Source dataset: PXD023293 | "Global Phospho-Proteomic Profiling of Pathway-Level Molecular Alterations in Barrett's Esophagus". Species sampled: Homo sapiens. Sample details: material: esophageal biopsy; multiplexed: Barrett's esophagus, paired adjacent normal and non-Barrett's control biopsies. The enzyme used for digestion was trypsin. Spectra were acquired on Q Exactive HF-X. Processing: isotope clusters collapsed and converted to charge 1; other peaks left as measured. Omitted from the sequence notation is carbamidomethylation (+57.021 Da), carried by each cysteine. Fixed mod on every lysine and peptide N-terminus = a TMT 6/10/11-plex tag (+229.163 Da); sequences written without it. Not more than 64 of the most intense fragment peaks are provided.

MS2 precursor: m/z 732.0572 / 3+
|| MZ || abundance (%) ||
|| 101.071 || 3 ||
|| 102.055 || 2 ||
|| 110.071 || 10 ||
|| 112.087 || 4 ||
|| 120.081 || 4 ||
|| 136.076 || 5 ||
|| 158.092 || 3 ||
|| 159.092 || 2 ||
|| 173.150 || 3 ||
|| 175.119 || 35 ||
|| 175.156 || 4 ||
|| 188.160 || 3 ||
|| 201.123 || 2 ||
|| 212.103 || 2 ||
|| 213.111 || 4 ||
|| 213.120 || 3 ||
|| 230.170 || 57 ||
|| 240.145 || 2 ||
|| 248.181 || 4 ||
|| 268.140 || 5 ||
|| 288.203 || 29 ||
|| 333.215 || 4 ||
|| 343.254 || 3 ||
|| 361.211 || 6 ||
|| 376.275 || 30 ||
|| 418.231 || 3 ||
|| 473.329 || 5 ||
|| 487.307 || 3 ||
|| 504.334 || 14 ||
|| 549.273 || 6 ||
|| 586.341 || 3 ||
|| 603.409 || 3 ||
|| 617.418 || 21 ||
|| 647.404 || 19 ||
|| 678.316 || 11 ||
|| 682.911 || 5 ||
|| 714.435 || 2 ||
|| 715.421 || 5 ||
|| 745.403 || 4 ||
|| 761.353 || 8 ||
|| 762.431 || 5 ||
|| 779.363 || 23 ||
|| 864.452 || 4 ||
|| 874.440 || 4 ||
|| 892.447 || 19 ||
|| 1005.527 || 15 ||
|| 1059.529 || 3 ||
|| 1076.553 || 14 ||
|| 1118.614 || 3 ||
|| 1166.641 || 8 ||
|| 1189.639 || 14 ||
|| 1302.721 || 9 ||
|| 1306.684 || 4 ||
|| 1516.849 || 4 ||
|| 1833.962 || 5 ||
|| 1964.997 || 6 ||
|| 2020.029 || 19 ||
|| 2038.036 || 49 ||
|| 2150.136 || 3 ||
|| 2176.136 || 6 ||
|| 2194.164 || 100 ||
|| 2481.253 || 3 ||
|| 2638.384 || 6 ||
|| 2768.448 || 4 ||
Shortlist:
1) MGMETLLLANEDKDR (prob. 99%)
PTMs: only the fixed ones
Mass error: -1.9 ppm
Share of listed intensity explained: 56%
Cleavages seen: 11 of 14
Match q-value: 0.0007
Taxon: Homo sapiens
Neutral mass: 2193.150 Da
Marked peaks:
102.055	immonium E
112.087	immonium R-NH3
158.092	y1-NH3
175.119	y1
230.170	whole tag
333.215	a1
361.211	b1
418.231	b2
549.273	b3
647.404	y3
678.316	b4
745.403	y4-NH3
761.353	b5-H2O
762.431	y4
779.363	b5
864.452	a6
874.440	b6-H2O
892.447	b6
1005.527	b7
1059.529	y7-NH3
1076.553	y7
1118.614	b8
1302.721	y9
1516.849	y11
1833.962	y14
2194.164	precursor